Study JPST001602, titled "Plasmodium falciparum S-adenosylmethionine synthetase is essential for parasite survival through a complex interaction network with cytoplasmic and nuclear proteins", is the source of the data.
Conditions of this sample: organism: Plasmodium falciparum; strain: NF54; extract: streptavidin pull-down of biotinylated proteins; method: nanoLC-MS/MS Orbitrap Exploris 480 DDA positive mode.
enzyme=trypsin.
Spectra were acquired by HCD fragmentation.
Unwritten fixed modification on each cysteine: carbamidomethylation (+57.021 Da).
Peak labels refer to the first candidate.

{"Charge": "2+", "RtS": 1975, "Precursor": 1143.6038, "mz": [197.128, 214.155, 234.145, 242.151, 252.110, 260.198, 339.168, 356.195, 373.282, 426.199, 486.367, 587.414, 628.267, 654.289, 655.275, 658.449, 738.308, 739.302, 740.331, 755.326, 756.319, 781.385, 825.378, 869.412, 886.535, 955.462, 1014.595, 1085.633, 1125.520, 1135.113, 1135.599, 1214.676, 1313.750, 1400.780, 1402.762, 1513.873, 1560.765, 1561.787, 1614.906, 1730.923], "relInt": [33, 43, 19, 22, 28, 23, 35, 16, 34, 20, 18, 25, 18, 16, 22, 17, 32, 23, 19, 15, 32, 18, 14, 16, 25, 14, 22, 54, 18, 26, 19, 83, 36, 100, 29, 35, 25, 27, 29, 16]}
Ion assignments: y2 +LK = 260.198 | y3 +L = 373.282 | y4 +I = 486.367 | y5 +T = 587.414 | y6 +A = 658.449 | y8 +NN = 886.535 | y9 +Q = 1014.595 | y10 +A = 1085.633 | y11 +E = 1214.676 | y12 +V = 1313.750 | y13 +S = 1400.780 | y14 +L = 1513.873 | y15 +T = 1614.906 | b2 +QI = 242.151 | b3 +N = 356.195 | b3-NH3 = 339.168 | b4-NH3 = 426.199 | b6-H2O = 654.289 | b6-NH3 = 655.275 | b7-H2O = 755.326 | b7-NH3 = 756.319 | b8-NH3 = 869.412 | a2 = 214.155
Sequences that fit:
1. QINSNDTLSVEAQNNATILLK: 0.99
Modified residues: none
Chemical formula: C96H164N28O36
Matched intensity: 66%
Backbone bonds with an ion: 15 of 20
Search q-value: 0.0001
Residues whose order the peaks leave open: Q1-I2, S4-D6, L20-K21